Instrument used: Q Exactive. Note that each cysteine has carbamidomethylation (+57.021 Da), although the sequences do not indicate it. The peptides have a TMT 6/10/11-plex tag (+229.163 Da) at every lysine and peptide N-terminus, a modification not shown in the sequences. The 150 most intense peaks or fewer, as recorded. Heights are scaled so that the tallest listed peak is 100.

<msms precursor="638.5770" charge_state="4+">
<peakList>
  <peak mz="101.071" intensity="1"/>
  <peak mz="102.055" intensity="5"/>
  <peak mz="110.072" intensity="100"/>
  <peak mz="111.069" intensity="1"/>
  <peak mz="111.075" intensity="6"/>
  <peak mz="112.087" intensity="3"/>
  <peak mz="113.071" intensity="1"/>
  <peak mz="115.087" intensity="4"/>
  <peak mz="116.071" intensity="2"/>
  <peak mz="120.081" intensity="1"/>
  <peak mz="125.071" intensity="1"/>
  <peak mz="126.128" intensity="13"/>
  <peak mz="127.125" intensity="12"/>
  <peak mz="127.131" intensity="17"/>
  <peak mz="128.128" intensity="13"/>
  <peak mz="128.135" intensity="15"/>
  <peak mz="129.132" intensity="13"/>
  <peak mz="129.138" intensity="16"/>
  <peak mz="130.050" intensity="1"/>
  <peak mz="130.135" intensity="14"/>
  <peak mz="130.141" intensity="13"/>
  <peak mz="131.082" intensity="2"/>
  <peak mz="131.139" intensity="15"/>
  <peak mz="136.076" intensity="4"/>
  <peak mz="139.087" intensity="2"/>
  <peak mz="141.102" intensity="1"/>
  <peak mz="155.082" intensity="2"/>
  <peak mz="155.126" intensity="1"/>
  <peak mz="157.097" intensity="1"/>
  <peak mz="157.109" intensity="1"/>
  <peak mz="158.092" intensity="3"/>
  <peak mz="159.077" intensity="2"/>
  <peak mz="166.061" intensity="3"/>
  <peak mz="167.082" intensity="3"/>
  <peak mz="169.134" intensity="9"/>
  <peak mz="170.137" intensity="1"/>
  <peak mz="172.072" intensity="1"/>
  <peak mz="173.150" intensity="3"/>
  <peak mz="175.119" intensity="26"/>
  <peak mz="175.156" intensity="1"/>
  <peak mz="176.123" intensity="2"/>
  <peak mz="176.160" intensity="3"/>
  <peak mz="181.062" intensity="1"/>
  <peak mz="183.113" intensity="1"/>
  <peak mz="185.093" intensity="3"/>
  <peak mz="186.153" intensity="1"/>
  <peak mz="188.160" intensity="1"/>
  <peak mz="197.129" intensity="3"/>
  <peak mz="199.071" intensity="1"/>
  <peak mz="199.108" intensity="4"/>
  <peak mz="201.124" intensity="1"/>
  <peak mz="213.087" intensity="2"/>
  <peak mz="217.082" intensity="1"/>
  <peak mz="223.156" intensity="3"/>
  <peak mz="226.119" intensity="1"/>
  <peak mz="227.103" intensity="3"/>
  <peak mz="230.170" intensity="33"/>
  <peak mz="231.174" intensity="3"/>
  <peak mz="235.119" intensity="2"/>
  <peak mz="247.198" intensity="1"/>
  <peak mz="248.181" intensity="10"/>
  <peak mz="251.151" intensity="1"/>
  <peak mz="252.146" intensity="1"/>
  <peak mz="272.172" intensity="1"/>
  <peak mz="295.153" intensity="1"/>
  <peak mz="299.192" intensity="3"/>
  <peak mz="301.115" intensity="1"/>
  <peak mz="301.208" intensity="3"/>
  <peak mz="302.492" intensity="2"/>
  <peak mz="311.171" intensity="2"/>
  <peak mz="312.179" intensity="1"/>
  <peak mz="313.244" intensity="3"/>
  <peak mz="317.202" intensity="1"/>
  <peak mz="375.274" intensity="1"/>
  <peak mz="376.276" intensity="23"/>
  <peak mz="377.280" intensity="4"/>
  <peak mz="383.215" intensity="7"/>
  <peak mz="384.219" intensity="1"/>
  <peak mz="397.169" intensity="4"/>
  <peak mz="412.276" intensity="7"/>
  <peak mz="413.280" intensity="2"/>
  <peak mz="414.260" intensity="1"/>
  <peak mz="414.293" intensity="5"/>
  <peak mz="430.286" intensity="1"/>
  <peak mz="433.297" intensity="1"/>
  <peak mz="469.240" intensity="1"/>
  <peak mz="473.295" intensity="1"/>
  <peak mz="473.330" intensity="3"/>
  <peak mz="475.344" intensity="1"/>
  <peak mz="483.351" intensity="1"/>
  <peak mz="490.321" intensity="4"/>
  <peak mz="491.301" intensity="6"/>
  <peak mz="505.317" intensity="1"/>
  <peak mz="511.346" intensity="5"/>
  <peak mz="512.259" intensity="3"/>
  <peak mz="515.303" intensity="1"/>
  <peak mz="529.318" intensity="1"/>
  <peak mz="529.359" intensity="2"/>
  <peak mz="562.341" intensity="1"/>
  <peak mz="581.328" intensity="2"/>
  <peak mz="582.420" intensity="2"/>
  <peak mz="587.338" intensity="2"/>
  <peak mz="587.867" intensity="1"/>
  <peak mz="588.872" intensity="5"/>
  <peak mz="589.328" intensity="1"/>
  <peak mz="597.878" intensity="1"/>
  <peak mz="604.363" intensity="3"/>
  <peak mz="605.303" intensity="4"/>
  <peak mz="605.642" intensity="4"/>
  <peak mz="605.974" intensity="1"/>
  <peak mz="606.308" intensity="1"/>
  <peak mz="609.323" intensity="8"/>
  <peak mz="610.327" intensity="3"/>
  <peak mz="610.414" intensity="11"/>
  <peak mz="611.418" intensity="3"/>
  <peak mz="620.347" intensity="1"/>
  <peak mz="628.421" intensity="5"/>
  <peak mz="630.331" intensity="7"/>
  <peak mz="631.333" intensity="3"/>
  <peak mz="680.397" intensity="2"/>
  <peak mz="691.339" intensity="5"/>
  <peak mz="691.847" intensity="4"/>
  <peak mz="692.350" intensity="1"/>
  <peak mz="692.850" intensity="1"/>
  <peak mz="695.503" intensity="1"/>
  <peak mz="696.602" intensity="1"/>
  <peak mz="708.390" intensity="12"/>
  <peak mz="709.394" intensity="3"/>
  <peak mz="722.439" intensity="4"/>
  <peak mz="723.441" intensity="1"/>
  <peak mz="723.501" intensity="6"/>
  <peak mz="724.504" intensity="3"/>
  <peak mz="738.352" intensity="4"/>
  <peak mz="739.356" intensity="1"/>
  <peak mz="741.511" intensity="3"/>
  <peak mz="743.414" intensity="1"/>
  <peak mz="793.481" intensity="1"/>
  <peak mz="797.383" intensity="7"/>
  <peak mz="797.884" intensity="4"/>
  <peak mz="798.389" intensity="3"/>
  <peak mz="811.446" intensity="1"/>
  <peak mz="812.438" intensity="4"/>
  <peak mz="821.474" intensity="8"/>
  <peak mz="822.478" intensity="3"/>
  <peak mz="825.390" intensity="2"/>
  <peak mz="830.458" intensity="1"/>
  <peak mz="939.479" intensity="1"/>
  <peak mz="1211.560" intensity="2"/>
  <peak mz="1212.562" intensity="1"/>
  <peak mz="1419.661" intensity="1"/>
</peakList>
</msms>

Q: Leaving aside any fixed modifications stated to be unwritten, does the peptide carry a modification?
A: Yes, the peptide is modified: phosphorylation on S1.

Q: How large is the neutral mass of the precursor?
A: Multiplying (m/z − 1.00728) by 4 gives a neutral mass of 2550.279 Da.

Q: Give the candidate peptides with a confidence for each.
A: S[+79.9663]IVVIHPDTGRELSPEEAHR
Estimated probability: 0.99

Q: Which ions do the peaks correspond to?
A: {"175.119": "y(1)", "312.179": "y(2)", "383.215": "y(3)", "512.259": "y(4)", "738.352": "y(6)", "825.390": "y(7)", "691.339": "y(12)(2+)", "797.383": "y(14)(2+)", "397.169": "b(1)", "609.323": "b(3)", "708.390": "b(4)", "821.474": "b(5)", "157.109": "y(1)-H2O", "158.092": "y(1)-NH3", "295.153": "y(2)-NH3", "412.276": "b(2)-H3PO4", "511.346": "b(3)-H3PO4", "610.414": "b(4)-H3PO4", "723.501": "b(5)-H3PO4", "587.338": "b(9)-H3PO4(2+)", "581.328": "a(3)", "680.397": "a(4)", "793.481": "a(5)", "131.082": "internal TG-CO", "157.097": "internal SP-CO", "159.077": "internal TG", "167.082": "internal SP-H2O", "183.113": "internal LS-H2O", "185.093": "internal SP", "199.071": "internal DT-H2O", "199.108": "internal PE-CO", "201.124": "internal LS", "213.087": "internal PD", "217.082": "internal DT", "223.156": "internal IH-CO", "227.103": "internal PE", "235.119": "internal HP", "251.151": "internal IH", "102.055": "imm. E", "110.072": "imm. H", "112.087": "imm. R-NH3", "230.170": "whole tag", "126.128": "reporter", "127.125": "reporter", "127.131": "reporter", "128.128": "reporter", "128.135": "reporter", "129.132": "reporter", "129.138": "reporter", "130.135": "reporter", "130.141": "reporter", "131.139": "reporter", "111.075": "imm. H iso1", "176.123": "y(1) iso1", "231.174": "whole tag iso1", "384.219": "y(3) iso1", "413.280": "b(2)-H3PO4 iso1", "610.327": "b(3) iso1", "611.418": "b(4)-H3PO4 iso1", "691.847": "y(12)(2+) iso1", "692.350": "y(12)(2+) iso2", "692.850": "y(12)(2+) iso3", "709.394": "b(4) iso1", "724.504": "b(5)-H3PO4 iso1", "739.356": "y(6) iso1", "797.884": "y(14)(2+) iso1", "798.389": "y(14)(2+) iso2", "822.478": "b(5) iso1"}

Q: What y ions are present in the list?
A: y1, y2, y3, y4, y6, y7, y12 and y14.

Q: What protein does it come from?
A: Periplakin (PPL, O60437), residues 1657 to 1676.

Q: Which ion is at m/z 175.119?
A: That's y(1) at m/z 175.119, in other words the last residue (R), charge 1+.

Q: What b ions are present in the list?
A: b1, b3, b4 and b5.